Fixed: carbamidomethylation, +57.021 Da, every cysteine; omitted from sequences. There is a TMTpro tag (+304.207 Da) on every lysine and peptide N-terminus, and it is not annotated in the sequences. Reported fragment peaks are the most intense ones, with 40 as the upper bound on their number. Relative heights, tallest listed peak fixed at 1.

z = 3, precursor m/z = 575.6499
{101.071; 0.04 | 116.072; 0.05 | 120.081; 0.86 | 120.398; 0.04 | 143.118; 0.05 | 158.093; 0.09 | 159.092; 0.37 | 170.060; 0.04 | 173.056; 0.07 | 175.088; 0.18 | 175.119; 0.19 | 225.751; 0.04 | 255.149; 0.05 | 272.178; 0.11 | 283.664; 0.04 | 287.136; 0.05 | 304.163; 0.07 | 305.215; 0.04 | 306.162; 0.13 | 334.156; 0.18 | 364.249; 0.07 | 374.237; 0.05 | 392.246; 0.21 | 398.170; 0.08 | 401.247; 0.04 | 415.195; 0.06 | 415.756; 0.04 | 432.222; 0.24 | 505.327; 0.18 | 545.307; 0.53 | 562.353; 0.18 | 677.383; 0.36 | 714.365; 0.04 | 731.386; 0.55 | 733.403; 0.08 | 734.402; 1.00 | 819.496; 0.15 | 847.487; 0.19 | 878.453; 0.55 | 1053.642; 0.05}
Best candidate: SLGDGIFWIQER
Chance of being right: 0.99
Mass error: +3.5 ppm | Matched intensity: 87% | Protein's organism: Mus musculus
Fragment ions: y1 +R = 175.119; y2 +E = 304.163; y3 +Q = 432.222; y4 +I = 545.307; y5 +W = 731.386; y6 +F = 878.453; b1 +S = 392.246; b2 +L = 505.327; b3 +G = 562.353; b4 +D = 677.383; b5 +G = 734.402; b6 +I = 847.487; y1-NH3 = 158.093; y2-NH3 = 287.136; y3-NH3 = 415.195; y5-NH3 = 714.365; a1 = 364.249; a6 = 819.496; internal GD = 173.056; internal FW-CO = 306.162; internal FW = 334.156; immonium Q = 101.071; immonium F = 120.081; immonium W = 159.092; intact tag = 305.215

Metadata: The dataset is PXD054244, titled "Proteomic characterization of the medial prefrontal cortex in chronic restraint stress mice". Sample from Mus musculus. Recorded for this sample: material: medial prefrontal cortex. The digesting enzyme was trypsin. MS used: Orbitrap Fusion Lumos.